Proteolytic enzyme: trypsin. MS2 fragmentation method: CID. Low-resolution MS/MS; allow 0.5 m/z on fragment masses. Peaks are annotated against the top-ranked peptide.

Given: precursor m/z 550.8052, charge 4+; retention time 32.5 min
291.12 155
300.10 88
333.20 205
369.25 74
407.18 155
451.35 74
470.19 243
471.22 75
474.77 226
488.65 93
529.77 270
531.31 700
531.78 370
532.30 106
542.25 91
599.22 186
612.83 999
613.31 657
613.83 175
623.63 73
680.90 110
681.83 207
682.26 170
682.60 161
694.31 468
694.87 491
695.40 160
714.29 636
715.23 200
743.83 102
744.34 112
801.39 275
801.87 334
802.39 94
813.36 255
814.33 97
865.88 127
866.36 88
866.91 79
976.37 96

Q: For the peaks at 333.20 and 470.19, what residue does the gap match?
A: The gap equals 136.99 and corresponds to histidine (H), which has a residue mass of 137.06.

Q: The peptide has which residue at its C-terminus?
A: R (arginine).

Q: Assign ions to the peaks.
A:
ion	m/z
y3	333.20
y4	470.19
y5	599.22
y5²⁺	300.10
y6	714.29
y7	813.36
y7²⁺	407.18
y8	976.37
b1²⁺	369.25
b4²⁺	474.77
b5²⁺	531.31
b6²⁺	612.83
b7²⁺	694.87
b8²⁺	744.34
b9²⁺	801.87
b10²⁺	865.88
b11³⁺	623.63
y8²⁺ or y13³⁺	488.65
y4 iso1	471.22
y6 iso1	715.23
y7 iso1	814.33

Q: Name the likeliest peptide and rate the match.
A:
#1 [TMTpro]-K[TMTpro]GPGLYYVDEHGTR	firm

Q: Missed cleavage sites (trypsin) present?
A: 1, C-terminal to K1.

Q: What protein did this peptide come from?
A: Proteasome subunit beta type-8 (PSMB8, P28062), residues 179 to 192.